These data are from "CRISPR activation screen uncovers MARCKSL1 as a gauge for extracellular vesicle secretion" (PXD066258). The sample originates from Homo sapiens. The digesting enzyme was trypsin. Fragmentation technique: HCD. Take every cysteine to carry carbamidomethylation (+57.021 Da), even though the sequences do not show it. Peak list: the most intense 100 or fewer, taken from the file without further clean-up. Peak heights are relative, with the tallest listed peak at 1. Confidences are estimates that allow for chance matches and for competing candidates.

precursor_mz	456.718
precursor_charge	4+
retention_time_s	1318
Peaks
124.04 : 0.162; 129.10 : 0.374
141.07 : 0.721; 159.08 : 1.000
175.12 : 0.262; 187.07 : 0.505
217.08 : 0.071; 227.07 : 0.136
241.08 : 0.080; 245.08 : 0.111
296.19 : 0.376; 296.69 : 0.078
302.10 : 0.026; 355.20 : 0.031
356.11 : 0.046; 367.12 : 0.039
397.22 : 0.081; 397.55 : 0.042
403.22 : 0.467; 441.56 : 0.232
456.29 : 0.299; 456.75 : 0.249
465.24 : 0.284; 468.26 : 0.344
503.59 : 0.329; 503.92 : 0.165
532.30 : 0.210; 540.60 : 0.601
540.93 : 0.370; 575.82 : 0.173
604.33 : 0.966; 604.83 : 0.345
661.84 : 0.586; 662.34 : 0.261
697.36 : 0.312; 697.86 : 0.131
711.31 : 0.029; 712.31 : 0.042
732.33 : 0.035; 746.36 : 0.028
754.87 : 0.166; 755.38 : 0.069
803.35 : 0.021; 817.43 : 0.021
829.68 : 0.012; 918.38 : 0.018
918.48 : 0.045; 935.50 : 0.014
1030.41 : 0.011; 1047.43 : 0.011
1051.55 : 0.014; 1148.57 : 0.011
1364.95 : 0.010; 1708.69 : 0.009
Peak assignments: 175.12 = y1 +R, 296.19 = y4^2 +LFR, 935.50 = y7 +TQD, 468.26 = y7^2, 532.30 = y8^2 +K, 355.20 = y8^3, 575.82 = y9^2 +S, 604.33 = y10^2 +G, 403.22 = y10^3, 661.84 = y11^2 +D, 441.56 = y11^3, 697.36 = y12^2 +A, 465.24 = y12^3, 754.87 = y13^2 +D, 503.59 = y13^3, 187.07 = b2 +GE, 817.43 = y6-NH3, 918.48 = y7-NH3, 746.36 = y13-NH3^2, 159.08 = a2, 217.08 = int. ED-CO, 227.07 = int. ED-H2O, 245.08 = int. ED, 302.10 = int. DAD, 296.69 = y4^2 isotope, 503.92 = y13^3 isotope, 604.83 = y10^2 isotope, 662.34 = y11^2 isotope, 697.86 = y12^2 isotope, 755.38 = y13^2 isotope
Leading candidate: GEEDADGSKTQDLFRR
Assignment confidence: 99%
Mods: none
Monoisotopic mass: 1822.8446 Da
Explained intensity: 70%
Backbone bonds with an ion: 10 of 15
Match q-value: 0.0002
Taxon: Homo sapiens